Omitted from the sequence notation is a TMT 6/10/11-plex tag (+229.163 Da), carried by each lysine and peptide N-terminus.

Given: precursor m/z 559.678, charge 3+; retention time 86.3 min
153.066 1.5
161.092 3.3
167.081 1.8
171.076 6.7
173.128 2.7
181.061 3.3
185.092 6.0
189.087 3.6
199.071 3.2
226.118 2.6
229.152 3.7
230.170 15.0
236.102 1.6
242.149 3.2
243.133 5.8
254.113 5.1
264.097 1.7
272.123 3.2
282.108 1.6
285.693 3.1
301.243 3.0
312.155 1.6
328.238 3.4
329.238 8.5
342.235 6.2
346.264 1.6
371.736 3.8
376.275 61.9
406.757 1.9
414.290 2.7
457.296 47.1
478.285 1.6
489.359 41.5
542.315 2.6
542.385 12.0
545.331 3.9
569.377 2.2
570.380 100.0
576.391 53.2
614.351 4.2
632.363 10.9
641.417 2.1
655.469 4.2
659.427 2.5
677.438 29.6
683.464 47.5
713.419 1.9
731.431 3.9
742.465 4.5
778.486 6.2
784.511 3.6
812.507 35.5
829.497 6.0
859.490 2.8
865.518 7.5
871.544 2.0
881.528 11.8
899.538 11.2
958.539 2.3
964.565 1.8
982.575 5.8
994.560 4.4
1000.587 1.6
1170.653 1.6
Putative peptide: VQLIESTTSLK
P(correct): 99%
Other contenders: -
Molecular formula: C69[13C]8H135N15[15N]2O23; Calculated mass: 1676.0126 Da; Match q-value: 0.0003; Source protein: Titin (sls, Q9I7U4); Position in protein: 8499-8509; Precursor neutral mass: 1676.012 Da
Identified fragments:
  161.092 int ST-CO
  171.076 int ST-H2O
  189.087 int ST
  230.170 whole tag
  242.149 int QL
  243.133 int IE
  301.243 a1
  329.238 b1
  376.275 y1
  457.296 b2
  489.359 y2
  542.385 a3
  570.380 b3
  576.391 y3
  655.469 a4
  659.427 y4-H2O
  677.438 y4
  683.464 b4
  778.486 y5
  784.511 a5
  812.507 b5
  865.518 y6
  871.544 a6
  881.528 b6-H2O
  899.538 b6
  982.575 b7-H2O
  994.560 y7
  1000.587 b7
  1170.653 b9-H2O

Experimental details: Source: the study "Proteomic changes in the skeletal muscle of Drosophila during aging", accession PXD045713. The sample under study is from Drosophila melanogaster. Sample details: run type: fraction series; strain: w1118; material: thorax (skeletal muscle), male; mixed conditions: age 1 week and 8 weeks; fraction: 3. The proteins underwent trypsin digestion. Mass spectrometer Orbitrap Fusion, fragmentation HCD.